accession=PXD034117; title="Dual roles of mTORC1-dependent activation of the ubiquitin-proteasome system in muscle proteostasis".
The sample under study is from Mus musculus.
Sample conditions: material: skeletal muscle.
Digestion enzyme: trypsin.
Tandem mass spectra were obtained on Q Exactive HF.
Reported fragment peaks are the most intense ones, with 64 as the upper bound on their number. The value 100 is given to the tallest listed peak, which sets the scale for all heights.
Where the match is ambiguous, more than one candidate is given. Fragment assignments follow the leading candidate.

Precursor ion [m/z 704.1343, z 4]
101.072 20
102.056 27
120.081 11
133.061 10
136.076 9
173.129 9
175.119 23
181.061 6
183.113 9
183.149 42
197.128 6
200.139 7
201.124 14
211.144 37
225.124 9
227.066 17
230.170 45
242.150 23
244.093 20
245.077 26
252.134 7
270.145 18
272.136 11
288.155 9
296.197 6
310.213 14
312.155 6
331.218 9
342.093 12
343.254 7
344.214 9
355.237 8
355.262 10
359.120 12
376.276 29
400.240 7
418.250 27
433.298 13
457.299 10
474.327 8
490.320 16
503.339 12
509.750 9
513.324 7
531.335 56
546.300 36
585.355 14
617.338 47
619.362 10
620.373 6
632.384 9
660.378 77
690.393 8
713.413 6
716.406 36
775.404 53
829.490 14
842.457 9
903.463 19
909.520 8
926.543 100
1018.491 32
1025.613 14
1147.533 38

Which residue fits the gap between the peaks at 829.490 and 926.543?
The gap amounts to 97.053; the matching residue is proline (P) at residue mass 97.053.

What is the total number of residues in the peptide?
24 residues long.

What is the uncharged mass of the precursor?
It comes to 2812.508 Da, via (m/z − 1.00728) × 4.

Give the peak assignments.
immonium Q	101.07
immonium E	102.06
internal SI-28	173.13
y1	175.12
internal SI-18	183.11
internal PL-28	183.15
internal VP	197.13
internal SI	201.12
internal PL	211.14
internal ED-18	227.07
whole tag	230.17
internal LQ	242.15
internal DQ	244.09
internal ED	245.08
internal LSS-18	270.15
y2-17	272.14
internal LSS	288.16
internal VPL	310.21
b1	331.22
internal LLQ	355.24
internal DQD	359.12
b2-18	400.24
b2	418.25
a3	503.34
b3-18	513.32
b3	531.34
y5	546.30
y6	617.34
a4	632.38
b4	660.38
y7	716.41
b5	775.40
y8	829.49
b6	903.46
y9-17	909.52
y9	926.54
b7	1018.49
y10	1025.61
b8	1147.53

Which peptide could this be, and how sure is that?
[TMT6plex]-TSIEDQDELSSLLQVPLVAGTVNR
Confidence: almost certain
Could also be: none

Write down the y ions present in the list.
y1, y5, y6, y7, y8, y9 and y10.

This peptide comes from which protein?
Eukaryotic translation initiation factor 6 (Eif6, O55135), residues 165 to 188.

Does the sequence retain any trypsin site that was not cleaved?
Zero missed sites.

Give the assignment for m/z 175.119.
You are looking at y1 at m/z 175.119, which corresponds to the last residue (R), charge 1+.